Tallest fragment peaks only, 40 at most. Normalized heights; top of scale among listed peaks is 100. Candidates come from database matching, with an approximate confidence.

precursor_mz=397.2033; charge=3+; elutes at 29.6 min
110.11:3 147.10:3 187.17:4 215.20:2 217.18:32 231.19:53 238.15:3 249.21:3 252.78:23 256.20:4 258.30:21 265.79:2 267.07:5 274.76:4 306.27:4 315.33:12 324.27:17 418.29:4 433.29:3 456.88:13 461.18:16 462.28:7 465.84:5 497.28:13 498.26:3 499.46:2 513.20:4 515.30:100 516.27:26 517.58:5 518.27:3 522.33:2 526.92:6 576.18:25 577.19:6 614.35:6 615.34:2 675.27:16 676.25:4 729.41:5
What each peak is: 147.10 y1 +K; 418.29 y4 +GTL; 515.30 y5 +P; 258.30 y5++; 614.35 y6 +V; 729.41 y7 +D; 526.92 y10++ +EGH; 267.07 b2 +HE; 324.27 b3 +G; 461.18 b4 +H; 231.19 b4++; 576.18 b5 +D; 675.27 b6 +V; 465.84 b9++ +PGT; 522.33 b10++ +L; 497.28 y5-H2O; 456.88 b9-H2O++; 513.20 b10-H2O++; 516.27 y5 iso1; 577.19 b5 iso1; 615.34 y6 iso1; 676.25 b6 iso1
Sequence: HEGHDVPGTLK, confident
Calculated mass: 1188.5887 Da
Precursor mass error: -0.6 ppm
Share of listed intensity explained: 75%
Backbone bonds with an ion: 9 of 10
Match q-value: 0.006
Organism: Bdellovibrio bacteriovorus
Precursor neutral mass: 1188.588 Da
Cleavage: one end was not made by the enzyme
Residues whose order the peaks leave open: G8-T9

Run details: Digested with trypsin. Precursors were fragmented using CID. Fragment tolerance: 0.5 m/z.